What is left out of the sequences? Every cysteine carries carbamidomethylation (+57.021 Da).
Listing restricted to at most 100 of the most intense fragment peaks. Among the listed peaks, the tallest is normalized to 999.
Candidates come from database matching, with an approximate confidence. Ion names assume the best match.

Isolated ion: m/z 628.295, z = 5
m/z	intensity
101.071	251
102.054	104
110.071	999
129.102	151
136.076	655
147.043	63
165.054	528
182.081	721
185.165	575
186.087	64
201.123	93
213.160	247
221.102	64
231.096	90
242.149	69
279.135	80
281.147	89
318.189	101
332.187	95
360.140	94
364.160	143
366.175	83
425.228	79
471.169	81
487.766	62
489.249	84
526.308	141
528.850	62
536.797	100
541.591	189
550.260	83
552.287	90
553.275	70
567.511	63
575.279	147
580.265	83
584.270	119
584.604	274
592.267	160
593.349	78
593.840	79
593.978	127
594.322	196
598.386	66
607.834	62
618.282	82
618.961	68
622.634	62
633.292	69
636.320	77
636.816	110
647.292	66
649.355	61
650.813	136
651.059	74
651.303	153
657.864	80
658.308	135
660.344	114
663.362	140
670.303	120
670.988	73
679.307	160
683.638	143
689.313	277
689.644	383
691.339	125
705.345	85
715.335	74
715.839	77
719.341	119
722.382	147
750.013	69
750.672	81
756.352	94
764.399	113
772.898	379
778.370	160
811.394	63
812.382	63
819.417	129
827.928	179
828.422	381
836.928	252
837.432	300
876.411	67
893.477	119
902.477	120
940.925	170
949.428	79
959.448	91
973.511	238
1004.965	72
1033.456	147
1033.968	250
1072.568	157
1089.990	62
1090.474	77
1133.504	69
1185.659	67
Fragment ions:
182.081,y_1 +Y
281.147,y_2 +V
959.448,y_8
526.308,b_4
663.362,b_5 +H
332.187,b_5²⁺
489.249,b_8²⁺ +GQE
650.813,b_11²⁺ +Q(deam)GH
719.341,b_12²⁺ +H
541.591,b_14³⁺ +GQ
876.411,b_15²⁺ +E
584.604,b_15³⁺
940.925,b_16²⁺ +E
1004.965,b_17²⁺ +Q
670.303,b_17³⁺
1033.456,b_18²⁺ +G
689.313,b_18³⁺
1089.990,b_19²⁺ +L
1133.504,b_20²⁺ +S
364.160,internal PEH
366.175,internal EHV
691.339,internal PEHVEV
101.071,imm(Q)
102.054,imm(E)
110.071,imm(H)
136.076,imm(Y)
689.644,b_18³⁺ isotope
Best match: RQQLHGQEQ(deam)GHHGQEEQGLSPEHVEVY
Match probability: 0.75
Other possibilities: RQQLHGQ(deam)EQGHHGQEEQGLSPEHVEVY (prob. 0.10); something else (prob. 0.15)
Same sequence; the site is what is uncertain.
Species: Homo sapiens

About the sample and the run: The sample is from Homo sapiens. Digestion: chymotrypsin. MS instrument: Orbitrap Fusion Lumos.